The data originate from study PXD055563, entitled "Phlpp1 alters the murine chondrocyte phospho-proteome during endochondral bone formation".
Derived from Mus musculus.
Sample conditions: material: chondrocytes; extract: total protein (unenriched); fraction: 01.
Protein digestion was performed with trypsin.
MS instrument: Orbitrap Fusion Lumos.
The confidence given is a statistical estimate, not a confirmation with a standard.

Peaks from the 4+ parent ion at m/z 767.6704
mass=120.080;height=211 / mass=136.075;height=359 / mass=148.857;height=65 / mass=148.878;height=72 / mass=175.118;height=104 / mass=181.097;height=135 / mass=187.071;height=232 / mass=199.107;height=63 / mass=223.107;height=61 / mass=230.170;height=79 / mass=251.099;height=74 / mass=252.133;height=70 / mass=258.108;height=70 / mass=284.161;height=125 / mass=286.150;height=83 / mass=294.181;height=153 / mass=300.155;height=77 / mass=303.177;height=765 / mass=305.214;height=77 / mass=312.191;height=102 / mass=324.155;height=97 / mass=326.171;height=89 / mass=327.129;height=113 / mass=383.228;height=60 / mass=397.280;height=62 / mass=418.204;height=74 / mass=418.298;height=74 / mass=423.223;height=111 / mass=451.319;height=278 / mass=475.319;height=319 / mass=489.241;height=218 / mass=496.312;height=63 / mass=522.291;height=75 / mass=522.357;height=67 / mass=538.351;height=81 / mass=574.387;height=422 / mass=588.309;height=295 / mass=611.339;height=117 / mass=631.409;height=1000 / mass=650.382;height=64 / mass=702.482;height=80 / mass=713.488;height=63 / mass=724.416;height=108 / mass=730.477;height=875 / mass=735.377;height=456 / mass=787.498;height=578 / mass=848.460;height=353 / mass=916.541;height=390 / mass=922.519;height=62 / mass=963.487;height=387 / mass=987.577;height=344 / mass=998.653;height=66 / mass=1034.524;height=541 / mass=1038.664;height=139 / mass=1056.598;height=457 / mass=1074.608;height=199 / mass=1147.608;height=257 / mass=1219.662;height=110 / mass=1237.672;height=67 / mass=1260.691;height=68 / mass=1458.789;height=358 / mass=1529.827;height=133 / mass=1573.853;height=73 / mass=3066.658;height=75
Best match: (+304.21)-GLVGVGEASYSTIAPTLIADLFVADQR
Est. probability: 0.98
PTMs: a TMTpro tag on the N-terminus | Error: -1.2 ppm | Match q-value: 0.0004 | Protein: Protein spinster homolog 1 (Spns1, Q8R0G7) | Protein positions: 158-184 | Taxon: Mus musculus | Measured neutral mass: 3066.652 Da | Order taken from the database: G1-L2, S11-I13, P15-T16
Fragment assignments: 120.080 imm(F), 136.075 imm(Y), 175.118 y1+, 181.097 internal-PT-H2O, 187.071 internal-GE, 199.107 internal-PT, 258.108 internal-GEA, 286.150 y2-NH3+, 294.181 internal-PTL-H2O, 300.155 internal-IAD, 303.177 y2+, 305.214 intact tag, 312.191 internal-PTL, 383.228 internal-TIAP, 418.204 y3+, 475.319 b2+, 489.241 y4+, 496.312 internal-PTLIA, 574.387 b3+, 588.309 y5+, 611.339 internal-PTLIAD, 631.409 b4+, 702.482 a5+, 730.477 b5+, 735.377 y6+, 787.498 b6+, 848.460 y7+, 916.541 b7+, 963.487 y8+, 987.577 b8+, 1034.524 y9+, 1056.598 b9-H2O+, 1074.608 b9+, 1147.608 y10+, 1219.662 b10-H2O+, 1237.672 b10+, 1260.691 y11+, 1458.789 y13+, 1529.827 y14+